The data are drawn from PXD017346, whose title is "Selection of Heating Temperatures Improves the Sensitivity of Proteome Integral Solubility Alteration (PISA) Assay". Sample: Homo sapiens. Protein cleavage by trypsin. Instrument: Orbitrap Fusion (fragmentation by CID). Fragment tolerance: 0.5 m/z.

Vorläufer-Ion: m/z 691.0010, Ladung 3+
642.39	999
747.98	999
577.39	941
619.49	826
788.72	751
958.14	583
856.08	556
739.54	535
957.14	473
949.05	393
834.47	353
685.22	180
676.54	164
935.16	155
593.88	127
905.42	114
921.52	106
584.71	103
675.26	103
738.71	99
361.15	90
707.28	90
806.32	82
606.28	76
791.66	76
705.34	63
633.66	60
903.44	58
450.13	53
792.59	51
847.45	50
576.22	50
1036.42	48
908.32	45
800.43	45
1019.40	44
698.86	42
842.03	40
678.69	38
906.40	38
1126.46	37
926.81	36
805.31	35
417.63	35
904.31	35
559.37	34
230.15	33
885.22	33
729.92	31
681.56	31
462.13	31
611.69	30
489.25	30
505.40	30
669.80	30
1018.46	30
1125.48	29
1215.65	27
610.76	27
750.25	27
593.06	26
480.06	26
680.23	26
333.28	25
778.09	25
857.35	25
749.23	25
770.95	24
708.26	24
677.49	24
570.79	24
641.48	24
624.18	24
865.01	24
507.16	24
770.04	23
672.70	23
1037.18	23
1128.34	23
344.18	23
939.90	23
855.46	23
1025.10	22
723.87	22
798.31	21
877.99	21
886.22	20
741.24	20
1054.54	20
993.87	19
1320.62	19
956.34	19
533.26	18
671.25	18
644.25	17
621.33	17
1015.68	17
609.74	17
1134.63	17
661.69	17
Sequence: no peptide assigned